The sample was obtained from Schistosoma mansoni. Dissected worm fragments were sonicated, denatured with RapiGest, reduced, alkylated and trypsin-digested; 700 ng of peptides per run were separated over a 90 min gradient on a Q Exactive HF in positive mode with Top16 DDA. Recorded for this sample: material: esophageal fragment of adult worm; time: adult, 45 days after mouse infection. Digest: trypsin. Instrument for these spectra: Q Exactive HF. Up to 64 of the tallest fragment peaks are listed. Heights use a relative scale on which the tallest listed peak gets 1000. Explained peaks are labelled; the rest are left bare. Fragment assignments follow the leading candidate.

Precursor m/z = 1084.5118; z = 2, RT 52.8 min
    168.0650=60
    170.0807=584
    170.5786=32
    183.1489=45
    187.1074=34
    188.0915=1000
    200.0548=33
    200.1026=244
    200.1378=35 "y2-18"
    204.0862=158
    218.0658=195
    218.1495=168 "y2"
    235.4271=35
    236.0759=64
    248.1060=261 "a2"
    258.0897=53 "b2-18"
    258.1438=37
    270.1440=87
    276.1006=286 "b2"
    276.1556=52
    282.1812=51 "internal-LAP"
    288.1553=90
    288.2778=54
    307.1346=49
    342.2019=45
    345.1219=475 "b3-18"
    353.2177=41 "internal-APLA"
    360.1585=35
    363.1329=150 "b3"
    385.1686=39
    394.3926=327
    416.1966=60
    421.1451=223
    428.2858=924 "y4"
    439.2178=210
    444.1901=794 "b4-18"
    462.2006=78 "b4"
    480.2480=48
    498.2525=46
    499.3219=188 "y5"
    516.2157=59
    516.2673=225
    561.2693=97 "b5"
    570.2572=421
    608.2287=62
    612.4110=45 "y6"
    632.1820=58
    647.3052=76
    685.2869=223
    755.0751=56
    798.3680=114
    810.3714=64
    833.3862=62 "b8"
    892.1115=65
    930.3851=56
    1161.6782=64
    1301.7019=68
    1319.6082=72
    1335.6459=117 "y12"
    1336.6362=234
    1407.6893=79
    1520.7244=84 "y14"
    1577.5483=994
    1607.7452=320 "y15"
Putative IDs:
1. (cam)-SMSVVSNASC(cam)TTNC(cam)LAPLAK (prob. 75%)